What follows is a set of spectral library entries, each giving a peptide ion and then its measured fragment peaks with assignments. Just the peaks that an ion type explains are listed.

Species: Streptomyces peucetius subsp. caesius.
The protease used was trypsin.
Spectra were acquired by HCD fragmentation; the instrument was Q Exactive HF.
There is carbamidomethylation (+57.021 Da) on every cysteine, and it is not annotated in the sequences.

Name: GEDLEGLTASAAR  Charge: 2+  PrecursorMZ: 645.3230
	m/z = 746.415 ab = 10000 label = y8
	m/z = 175.119 ab = 8149 label = y1
	m/z = 302.098 ab = 7417 label = b3
	m/z = 875.459 ab = 7280 label = y9
	m/z = 576.310 ab = 5766 label = y6
	m/z = 187.071 ab = 4660 label = b2
	m/z = 201.124 ab = 3240 label = internal-DL-CO
	m/z = 159.077 ab = 2567 label = a2
	m/z = 475.265 ab = 2114 label = y5
	m/z = 404.227 ab = 1388 label = y4
	m/z = 229.120 ab = 1331 label = internal-DL
	m/z = 112.087 ab = 1326 label = immonium R-NH3
	m/z = 243.135 ab = 1249 label = internal-LE
	m/z = 689.397 ab = 1211 label = y7
	m/z = 215.139 ab = 1116 label = internal-LT
	m/z = 300.157 ab = 1089 label = internal-LEG
	m/z = 102.056 ab = 1087 label = immonium E
	m/z = 857.442 ab = 1084 label = y9-H2O
	m/z = 415.181 ab = 924 label = b4
Confidence in the match: 0.99